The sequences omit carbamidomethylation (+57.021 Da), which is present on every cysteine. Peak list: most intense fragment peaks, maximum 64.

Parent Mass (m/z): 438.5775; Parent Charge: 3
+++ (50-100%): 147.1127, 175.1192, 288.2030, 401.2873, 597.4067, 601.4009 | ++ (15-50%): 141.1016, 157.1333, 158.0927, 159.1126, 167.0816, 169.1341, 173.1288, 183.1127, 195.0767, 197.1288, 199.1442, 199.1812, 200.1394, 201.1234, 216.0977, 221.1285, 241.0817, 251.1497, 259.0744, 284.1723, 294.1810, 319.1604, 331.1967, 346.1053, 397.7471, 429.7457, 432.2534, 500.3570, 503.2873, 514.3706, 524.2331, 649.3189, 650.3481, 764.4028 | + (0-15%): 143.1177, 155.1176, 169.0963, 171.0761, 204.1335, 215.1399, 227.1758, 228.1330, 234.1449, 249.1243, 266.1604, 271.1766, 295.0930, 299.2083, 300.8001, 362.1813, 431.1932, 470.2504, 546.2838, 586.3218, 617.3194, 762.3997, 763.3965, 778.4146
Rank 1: SQQSASGAPVLLR
ID confidence: 99%
Next best: nothing close
Modifications: none
Molecular formula: C55H96N18O19
Theoretical neutral mass: 1312.7099 Da
Bonds covered: 7 of 12
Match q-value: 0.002
Protein's organism: Rattus norvegicus
Neutral mass: 1312.711 Da
Fragment ions: y1-NH3 (158.09) | y1 (175.12) | b2 (216.10) | y2-NH3 (271.18) | y2 (288.20) | y5²⁺ (299.21) | y8-H2O²⁺ (397.75) | y3 (401.29) | b4 (431.19) | y4 (500.36) | y5 (597.41)

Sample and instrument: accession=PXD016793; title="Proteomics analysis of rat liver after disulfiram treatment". The sample was prepared from Rattus norvegicus. Recorded for this sample: strain: Sprague-Dawley; material: liver; treatment: none (standard diet alone); dose: 0 mg/kg body weight; medium: standard diet; time: 12 weeks. The proteins were cleaved with trypsin. Mass spectrometer Q Exactive, fragmentation HCD.